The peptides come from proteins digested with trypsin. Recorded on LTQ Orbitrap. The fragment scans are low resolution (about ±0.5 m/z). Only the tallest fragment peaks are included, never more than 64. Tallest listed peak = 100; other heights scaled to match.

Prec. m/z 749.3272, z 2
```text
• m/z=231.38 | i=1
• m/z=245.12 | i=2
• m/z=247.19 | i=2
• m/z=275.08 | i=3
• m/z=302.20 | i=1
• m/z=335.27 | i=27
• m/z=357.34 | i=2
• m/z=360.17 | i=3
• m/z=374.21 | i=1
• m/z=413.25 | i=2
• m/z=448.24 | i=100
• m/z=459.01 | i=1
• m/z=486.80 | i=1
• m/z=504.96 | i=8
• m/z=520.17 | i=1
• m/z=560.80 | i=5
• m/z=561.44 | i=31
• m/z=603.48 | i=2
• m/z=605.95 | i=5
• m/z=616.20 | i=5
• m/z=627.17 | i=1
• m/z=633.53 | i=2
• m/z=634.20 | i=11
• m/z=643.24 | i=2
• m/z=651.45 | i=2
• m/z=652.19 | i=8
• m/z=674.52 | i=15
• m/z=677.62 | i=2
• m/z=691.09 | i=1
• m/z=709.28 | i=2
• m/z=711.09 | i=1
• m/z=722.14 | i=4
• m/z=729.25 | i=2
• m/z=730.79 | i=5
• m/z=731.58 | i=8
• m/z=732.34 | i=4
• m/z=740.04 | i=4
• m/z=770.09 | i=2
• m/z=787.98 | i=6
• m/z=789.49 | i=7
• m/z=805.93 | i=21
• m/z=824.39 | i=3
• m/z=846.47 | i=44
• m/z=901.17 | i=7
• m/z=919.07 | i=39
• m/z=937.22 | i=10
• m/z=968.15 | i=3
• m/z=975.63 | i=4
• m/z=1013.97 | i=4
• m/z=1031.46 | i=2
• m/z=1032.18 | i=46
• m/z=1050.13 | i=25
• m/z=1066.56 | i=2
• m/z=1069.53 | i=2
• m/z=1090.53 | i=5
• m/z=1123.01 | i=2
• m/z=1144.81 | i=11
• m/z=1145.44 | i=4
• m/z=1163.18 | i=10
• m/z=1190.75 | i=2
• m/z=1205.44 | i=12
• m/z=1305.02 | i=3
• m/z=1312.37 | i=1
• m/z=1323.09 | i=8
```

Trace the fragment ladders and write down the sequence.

With m/z 749.3272 and charge 2+, the precursor has a neutral mass of 1496.640 Da.

y ions, from the C-terminus, starting at water plus a proton (19.018):
y2 335.27: +316.25 = a gap consistent with C(+57.02) + R
y3 448.24: +112.97 = L/I
y4 561.44: +113.20 = L/I
y5 674.52: +113.08 = L/I
y6 789.49: +114.97 = D
y7 846.47: +56.98 = G
y8 975.63: +129.16 = E
y9 1090.53: +114.90 = D
y10 1205.44: +114.91 = D
Beyond the last y ion, up to the whole peptide (MH+): 292.21 = a gap consistent with E + Y

b ladder as read from the N-terminus, with a proton (1.007) as the base:
b 652.19: +651.18 = a gap that this step does not resolve
b 824.39: +172.20 = a gap consistent with A + T, or D + G
b 937.22: +112.83 = L/I
b 1050.13: +112.91 = L/I
From: last b ion; to: whole peptide (MH+ - H2O); difference: 429.51 = a gap that this step does not resolve

Putting the steps together: {292.21}DDEGDLLL{316.25}. This is not a full sequence. Each L may be isoleucine.

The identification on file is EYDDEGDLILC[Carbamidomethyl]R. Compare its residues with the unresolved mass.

EY accounts for the 292.21 gap (calc. 292.106).
C[Carbamidomethyl]R accounts for the 316.25 gap (calc. 316.132).
Total: 1496.645 Da calculated, 1496.640 Da from the precursor.

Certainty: confident, 99%
Fragment annotation: 335.27 = y2; 448.24 = y3; 561.44 = y4; 674.52 = y5; 789.49 = y6; 846.47 = y7; 975.63 = y8; 1090.53 = y9; 1205.44 = y10; 652.19 = b5; 824.39 = b7; 937.22 = b8; 1050.13 = b9; 275.08 = b2-H2O; 504.96 = b4-H2O; 634.20 = b5-H2O; 1145.44 = b10-H2O